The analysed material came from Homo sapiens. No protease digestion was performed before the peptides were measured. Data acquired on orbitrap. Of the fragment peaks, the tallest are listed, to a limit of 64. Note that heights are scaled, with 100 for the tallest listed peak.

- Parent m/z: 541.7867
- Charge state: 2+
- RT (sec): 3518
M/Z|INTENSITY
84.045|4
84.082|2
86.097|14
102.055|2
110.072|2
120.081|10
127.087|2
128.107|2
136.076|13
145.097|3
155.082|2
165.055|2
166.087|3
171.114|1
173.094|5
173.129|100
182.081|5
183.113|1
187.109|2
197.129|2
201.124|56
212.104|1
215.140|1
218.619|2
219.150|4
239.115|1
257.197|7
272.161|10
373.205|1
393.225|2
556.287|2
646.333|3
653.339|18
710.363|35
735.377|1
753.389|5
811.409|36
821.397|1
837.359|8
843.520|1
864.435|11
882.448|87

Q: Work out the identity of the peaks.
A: y(1) +F at 166.09 | y(3) +RA at 393.23 | y(4) +Y at 556.29 | y(5) +P at 653.34 | y(6) +G at 710.36 | y(7) +T at 811.41 | y(8) +A at 882.45 | b(2) +TV at 201.12 | b(3) +A at 272.16 | b(4) +T at 373.21 | y(8)-H2O at 864.44 | b(2)-H2O at 183.11 | a(2) at 173.13 | int(GP-CO) at 127.09 | int(AT-CO) at 145.10 | int(GP) at 155.08 | int(VA) at 171.11 | int(AT) at 173.09 | immonium F at 120.08 | immonium Y at 136.08

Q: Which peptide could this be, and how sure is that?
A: TVATGPYRAF, 99%

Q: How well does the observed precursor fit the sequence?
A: Theoretical m/z = 541.7851, thus error = +3.0 ppm.

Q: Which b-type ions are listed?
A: b2, b3 and b4.